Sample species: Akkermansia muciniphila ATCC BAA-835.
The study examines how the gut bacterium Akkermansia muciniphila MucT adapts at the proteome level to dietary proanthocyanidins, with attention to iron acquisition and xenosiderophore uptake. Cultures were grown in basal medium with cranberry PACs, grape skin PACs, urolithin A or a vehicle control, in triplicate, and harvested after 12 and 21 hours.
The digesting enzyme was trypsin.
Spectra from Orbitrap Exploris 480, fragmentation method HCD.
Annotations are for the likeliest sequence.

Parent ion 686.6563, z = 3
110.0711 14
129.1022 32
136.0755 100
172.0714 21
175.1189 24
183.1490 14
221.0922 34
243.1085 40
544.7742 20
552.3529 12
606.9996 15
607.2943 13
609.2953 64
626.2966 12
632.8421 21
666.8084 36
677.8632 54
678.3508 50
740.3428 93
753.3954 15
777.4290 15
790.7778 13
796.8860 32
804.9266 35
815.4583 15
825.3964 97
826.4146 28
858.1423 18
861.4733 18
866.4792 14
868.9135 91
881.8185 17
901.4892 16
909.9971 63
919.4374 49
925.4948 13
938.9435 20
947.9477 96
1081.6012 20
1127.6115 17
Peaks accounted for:
110.0711: imm H
136.0755: imm Y
175.1189: y1
221.0922: b2
544.7742: y9^2
609.2953: y10^2
666.8084: y11^2
740.3428: y12^2
796.8860: y13^2
825.3964: y14^2
868.9135: y15^2
919.4374: y16^2
938.9435: y17-H2O^2
947.9477: y17^2
Suggested sequence: YGTSGLFDEGSCHPYLRR - confident
Mods: none | Elemental formula: C90H132N26O28S | Error: +2.2 ppm | Bonds covered: 10 of 17 | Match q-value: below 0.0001 | Protein: Glutamine amidotransferase class-II (Amuc_0458, B2UNI4) | Residues: 124-141 | Observed mass: 2056.947 Da